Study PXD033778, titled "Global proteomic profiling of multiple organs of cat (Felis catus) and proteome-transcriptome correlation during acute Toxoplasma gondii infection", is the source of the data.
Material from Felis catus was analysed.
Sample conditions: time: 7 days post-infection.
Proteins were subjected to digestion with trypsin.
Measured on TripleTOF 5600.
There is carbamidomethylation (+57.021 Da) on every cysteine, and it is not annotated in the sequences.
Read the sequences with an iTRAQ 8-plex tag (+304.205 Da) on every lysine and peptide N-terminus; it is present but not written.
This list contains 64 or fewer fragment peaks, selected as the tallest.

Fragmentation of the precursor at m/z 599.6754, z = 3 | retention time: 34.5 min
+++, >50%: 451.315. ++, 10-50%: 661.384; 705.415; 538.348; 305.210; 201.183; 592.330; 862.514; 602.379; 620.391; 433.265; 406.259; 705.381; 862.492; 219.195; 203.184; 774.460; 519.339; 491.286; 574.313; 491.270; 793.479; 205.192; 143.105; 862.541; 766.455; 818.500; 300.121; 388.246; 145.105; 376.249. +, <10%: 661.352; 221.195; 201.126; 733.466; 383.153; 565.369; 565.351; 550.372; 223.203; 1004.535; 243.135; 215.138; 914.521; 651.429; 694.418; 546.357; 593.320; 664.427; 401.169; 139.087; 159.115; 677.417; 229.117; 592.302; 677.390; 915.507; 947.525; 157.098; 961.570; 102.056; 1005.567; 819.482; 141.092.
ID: ADTLLEGVENK
Conf.: 99%
PTMs: only the fixed ones | Chemical formula: C64[13C]14H133N19[15N]2O26 | Mass error: -5.4 ppm | Matched intensity: 29% | Bond coverage: 10 of 10 | Source protein: Long-chain-fatty-acid--CoA ligase (ACSL1, A0ABI7X0R7) | Protein positions: 206-216 | Organism: Felis catus | Order taken from the database: none
Annotation:
102.06 → imm(E)
376.25 → b1
451.32 → y1
491.27 → b2
565.37 → y2
574.31 → b3-H2O
592.33 → b3
677.39 → y3-NH3
677.42 → a4
694.42 → y3
705.42 → b4
793.48 → y4
818.50 → b5
947.53 → b6